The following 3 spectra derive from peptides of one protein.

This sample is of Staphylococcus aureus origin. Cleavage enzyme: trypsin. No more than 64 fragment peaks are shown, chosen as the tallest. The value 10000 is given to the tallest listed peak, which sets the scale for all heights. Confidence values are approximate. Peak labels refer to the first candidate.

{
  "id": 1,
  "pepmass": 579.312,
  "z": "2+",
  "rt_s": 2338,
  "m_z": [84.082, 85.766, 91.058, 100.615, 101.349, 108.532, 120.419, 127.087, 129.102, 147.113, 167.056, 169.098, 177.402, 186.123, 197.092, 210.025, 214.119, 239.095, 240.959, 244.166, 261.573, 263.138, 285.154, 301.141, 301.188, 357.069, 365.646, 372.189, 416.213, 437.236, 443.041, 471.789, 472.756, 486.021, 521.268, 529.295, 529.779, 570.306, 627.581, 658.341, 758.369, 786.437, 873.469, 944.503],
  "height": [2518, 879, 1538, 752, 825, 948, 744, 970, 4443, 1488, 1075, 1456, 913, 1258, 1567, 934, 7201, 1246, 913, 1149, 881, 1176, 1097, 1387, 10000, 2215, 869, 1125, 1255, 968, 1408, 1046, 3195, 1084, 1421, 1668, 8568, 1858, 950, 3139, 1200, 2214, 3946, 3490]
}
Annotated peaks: y3 301.188, y10++ 529.779, b2 214.119, y1-H2O 129.102, y8 873.469, y9 944.503, y9++ 472.756, y6 658.341, immonium K-NH3 84.082, y7 786.437, precursor-H2O++ 570.306, y5 529.295, b2-NH3 197.092, y1 147.113, y10-NH3++ 521.268, a2 186.123, y4 416.213, y2 244.166, b4 372.189, b3 285.154, y8++ 437.236
Peptide call: VNASKELN(deam)GPK [high, 99%]

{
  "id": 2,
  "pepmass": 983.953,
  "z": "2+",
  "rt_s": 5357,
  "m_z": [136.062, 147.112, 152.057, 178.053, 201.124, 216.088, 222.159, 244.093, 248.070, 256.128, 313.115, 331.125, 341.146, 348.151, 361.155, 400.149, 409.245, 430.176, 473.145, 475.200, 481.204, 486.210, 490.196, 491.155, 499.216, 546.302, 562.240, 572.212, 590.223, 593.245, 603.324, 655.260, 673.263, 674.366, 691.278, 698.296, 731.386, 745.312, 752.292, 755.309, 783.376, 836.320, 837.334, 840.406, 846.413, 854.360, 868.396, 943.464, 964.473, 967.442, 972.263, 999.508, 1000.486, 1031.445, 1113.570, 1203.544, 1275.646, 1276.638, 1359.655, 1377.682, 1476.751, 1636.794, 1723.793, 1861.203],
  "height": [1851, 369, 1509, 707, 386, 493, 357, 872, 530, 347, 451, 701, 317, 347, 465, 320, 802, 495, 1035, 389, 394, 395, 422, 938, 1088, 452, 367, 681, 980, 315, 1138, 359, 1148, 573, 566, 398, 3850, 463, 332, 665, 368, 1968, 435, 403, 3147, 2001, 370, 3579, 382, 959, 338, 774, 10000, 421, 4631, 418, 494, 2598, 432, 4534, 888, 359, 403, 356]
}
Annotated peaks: y10 1000.486, y11 1113.570, y13 1377.682, y7 731.386, y9 943.464, y8 846.413, y12 1276.638, b8-H2O 836.320, b7-H2O 673.263, y5 603.324, b5-H2O 473.145, b6 590.223, b5 491.155, y14 1476.751, b3 244.093, y3 409.245, b4 331.125, b6-H2O 572.212, y6 674.366, b7 691.278, internal SC(cam) 248.070, internal C(cam)VT 361.155, y4 546.302, b4-H2O 313.115, y13-H2O 1359.655, y16 1723.793, internal VT 201.124, y1 147.112, y15 1636.794, internal PN(deam)GA 341.146
Peptide call: DGASC(cam)VTYIGPN(deam)GAGHYVK [high, 99%]

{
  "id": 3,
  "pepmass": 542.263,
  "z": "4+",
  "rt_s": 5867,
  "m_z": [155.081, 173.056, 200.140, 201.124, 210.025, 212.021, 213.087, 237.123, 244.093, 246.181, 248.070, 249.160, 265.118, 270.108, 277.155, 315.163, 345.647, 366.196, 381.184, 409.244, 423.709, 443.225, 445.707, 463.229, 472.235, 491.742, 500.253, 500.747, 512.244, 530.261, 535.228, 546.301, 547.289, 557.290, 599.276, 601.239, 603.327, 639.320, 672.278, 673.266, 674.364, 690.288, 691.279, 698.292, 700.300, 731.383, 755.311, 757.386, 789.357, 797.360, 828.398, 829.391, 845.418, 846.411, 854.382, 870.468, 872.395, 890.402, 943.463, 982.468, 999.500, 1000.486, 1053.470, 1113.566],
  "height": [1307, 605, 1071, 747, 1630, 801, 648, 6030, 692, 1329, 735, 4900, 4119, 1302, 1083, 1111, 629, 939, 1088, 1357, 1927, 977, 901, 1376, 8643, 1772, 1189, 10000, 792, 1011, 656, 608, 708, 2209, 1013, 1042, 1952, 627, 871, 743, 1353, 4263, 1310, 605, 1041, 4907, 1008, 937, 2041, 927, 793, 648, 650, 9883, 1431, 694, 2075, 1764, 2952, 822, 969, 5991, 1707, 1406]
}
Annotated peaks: y10++ 500.747, y8 846.411, y9++ 472.235, internal TY-CO 237.123, y10 1000.486, y7 731.383, internal YI-CO 249.160, b7 690.288, internal TY 265.118, y9 943.463, y11++ 557.290, b9-H2O 872.395, b8 789.357, y5 603.327, y8++ 423.709, b9 890.402, b10 1053.470, y11 1113.566, y3 409.244, y6 674.364, y2 246.181, internal GP 155.081, internal GPN(deam) 270.108, b3 315.163, internal YI 277.155, b2 200.140, b6 530.261, b5 443.225, y7++ 366.196, b9++ 445.707, b7-H2O 672.278, b6-H2O 512.244, internal VT 201.124, b7-NH3 673.266, internal SC(cam) 248.070, internal DGA 244.093, internal PN(deam)GAGH 535.228, internal PN(deam) 213.087, y8-NH3 829.391, b7++ 345.647, y4 546.301, internal DG 173.056
Peptide call: AKDGASC(cam)VTYIGPN(deam)GAGHYVK [high, 99%]

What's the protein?
6-phosphogluconate dehydrogenase, decarboxylating (gnd, Q931R3).

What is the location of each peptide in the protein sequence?
AKDGASCVTYIGPNGAGHYVK (162-182), DGASCVTYIGPNGAGHYVK (164-182), VNASKELNGPK (296-306).

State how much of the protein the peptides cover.
Coverage = 32/468 residues = 7%.